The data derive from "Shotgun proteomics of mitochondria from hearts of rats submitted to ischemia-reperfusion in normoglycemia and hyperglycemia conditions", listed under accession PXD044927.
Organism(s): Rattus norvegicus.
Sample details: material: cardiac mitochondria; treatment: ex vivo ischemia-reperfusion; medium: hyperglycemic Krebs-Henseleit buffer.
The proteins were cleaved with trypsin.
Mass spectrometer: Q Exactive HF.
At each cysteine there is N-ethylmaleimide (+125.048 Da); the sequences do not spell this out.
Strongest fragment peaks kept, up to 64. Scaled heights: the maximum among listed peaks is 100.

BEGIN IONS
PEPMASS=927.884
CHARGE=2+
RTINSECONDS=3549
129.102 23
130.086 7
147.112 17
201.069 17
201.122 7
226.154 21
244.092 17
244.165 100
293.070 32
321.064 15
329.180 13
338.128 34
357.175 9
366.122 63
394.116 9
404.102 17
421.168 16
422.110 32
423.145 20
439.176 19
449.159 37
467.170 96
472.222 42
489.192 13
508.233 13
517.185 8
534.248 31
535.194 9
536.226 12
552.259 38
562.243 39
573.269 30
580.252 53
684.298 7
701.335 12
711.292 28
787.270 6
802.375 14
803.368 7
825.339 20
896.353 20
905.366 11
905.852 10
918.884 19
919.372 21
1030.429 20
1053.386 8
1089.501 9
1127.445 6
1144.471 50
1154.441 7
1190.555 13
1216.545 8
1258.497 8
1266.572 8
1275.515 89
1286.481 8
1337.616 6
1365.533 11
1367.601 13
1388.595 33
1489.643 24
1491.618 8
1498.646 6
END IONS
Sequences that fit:
1. CHTIMNCTQTCPK: 0.99
Modified residues: only the fixed ones
Chemical formula: C76H119N21O25S4
Theoretical neutral mass: 1853.7569 Da
Share of listed intensity explained: 71%
Neutral mass: 1853.753 Da
Order not shown by the fragments: C1-H2
Annotated peaks:
147.112	y1 +K
244.165	y2 +P
472.222	y3 +C
573.269	y4 +T
802.375	y6 +TQ
1030.429	y7 +C
1144.471	y8 +N
1275.515	y9 +M
1388.595	y10 +I
1489.643	y11 +T
366.122	b2 +CH
467.170	b3 +T
580.252	b4 +I
711.292	b5 +M
825.339	b6 +N
1053.386	b7 +C
1154.441	b8 +T
129.102	y1-H2O
130.086	y1-NH3
226.154	y2-H2O
684.298	y5-NH3
1127.445	y8-NH3
1258.497	y9-NH3
449.159	b3-H2O
562.243	b4-H2O
1365.533	b10-H2O
201.069	a1
338.128	a2
439.176	a3
552.259	a4
918.884	p-H2O^2
919.372	p-NH3^2